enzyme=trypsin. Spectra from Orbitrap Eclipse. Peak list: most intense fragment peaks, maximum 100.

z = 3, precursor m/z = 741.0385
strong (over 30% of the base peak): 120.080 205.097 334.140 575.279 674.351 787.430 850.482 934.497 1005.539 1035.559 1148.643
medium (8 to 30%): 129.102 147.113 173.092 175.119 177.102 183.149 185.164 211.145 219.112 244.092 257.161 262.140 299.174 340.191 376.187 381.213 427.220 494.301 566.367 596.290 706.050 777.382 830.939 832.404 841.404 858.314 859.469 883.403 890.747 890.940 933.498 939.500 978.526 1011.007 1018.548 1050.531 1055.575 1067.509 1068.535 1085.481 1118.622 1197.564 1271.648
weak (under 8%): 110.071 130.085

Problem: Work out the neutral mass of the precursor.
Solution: 2220.094 Da = 3 × (m/z − 1.00728).

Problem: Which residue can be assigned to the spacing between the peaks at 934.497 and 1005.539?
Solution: gap=71.042; residue=alanine (A); residue mass=71.037

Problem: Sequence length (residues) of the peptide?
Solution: Peptide length = 20 residues.

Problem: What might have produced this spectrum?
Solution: EASSDEEQKVIAFLVAQNDK
Reliability: 99%

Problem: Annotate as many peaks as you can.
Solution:
674.35	y(6)
787.43	y(7)
120.08	immonium F
1005.54	y(9)
934.50	y(8)
575.28	y(5)
1085.48	b(10)-H2O
129.10	y(1)-H2O
1011.01	y(18)^2
1118.62	y(10)
147.11	y(1)
376.19	y(3)
858.31	b(8)-H2O
262.14	y(2)
173.09	a(2)
130.09	y(1)-NH3
Probable second peptide in the scan: GFEIGQGFASVTLR (2+), giving y(1) 175.12, b(2) 205.10, b(3) 334.14, y(8) 850.48, y(10) 1035.56, y(11) 1148.64